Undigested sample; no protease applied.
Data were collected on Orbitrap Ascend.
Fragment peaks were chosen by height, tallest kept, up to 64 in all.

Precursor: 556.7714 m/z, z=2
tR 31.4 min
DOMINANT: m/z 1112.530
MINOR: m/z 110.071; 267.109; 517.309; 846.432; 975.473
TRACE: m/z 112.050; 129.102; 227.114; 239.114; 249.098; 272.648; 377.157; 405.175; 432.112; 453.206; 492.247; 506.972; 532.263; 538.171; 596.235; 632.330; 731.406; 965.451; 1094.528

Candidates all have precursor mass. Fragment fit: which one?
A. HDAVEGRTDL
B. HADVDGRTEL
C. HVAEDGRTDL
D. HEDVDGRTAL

(D)
b and y ions matched in the spectrum: 1 for A, 1 for B, 1 for C and 7 for D.

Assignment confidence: 99%
Peaks accounted for: 1112.530 precursor | 846.432 y8 | 975.473 y9 | 110.071 Imm-H | 267.109 b2 | 517.309 y5 | 632.330 y6 | 731.406 y7 | 249.098 b2-H2O | 239.114 a2 | 596.235 b5